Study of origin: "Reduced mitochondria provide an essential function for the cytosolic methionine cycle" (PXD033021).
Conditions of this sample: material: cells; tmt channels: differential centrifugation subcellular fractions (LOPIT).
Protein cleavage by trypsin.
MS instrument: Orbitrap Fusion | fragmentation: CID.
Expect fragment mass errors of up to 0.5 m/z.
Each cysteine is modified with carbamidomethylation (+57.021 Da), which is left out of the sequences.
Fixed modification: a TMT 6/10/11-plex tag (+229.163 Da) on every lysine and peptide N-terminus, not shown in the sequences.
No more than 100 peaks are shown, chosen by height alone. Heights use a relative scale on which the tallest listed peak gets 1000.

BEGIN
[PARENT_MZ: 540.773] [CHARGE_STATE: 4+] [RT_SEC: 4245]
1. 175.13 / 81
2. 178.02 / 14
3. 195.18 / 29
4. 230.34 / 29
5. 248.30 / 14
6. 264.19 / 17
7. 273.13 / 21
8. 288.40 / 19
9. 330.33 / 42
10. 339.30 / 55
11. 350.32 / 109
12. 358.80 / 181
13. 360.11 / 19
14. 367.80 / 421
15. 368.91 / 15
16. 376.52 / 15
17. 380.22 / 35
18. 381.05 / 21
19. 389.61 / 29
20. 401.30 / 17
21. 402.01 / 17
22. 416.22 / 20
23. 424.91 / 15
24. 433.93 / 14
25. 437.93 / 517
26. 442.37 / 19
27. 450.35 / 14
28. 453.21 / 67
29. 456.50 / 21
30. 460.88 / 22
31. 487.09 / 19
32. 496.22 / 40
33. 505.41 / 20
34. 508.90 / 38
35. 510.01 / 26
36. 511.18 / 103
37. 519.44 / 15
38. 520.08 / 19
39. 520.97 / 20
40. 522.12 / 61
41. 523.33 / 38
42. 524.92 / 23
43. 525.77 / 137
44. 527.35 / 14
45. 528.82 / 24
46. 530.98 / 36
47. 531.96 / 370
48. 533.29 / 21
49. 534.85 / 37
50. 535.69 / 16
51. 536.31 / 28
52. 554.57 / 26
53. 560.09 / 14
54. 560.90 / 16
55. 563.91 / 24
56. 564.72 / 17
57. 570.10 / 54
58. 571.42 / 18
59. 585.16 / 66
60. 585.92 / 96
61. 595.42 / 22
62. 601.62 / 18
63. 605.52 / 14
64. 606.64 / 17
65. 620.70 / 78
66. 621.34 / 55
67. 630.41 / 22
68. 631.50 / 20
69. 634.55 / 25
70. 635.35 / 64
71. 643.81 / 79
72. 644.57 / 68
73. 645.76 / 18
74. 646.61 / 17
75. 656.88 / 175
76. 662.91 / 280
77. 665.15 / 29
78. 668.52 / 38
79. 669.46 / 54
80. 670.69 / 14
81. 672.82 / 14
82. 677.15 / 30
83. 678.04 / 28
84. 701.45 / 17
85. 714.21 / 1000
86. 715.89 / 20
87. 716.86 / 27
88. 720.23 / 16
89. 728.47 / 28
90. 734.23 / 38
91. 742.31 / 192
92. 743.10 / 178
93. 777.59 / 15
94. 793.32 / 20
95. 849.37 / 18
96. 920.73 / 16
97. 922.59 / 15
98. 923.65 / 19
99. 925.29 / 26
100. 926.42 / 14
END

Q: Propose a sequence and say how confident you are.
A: ELMRDPVVAADGHSYDR, probability 0.99

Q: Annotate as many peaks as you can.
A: y1 = 175.13, y3 = 453.21, y6 = 734.23, y6++ = 367.80, y8++ = 460.88, y9++ = 496.22, y12++ = 643.81, b5++ = 437.93, b11++ = 714.21, b16+++ = 662.91, b12++ or b4-NH3 = 742.31

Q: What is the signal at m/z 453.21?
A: The peak at m/z 453.21 belongs to y3, i.e. the last 3 residues (YDR), charge 1+.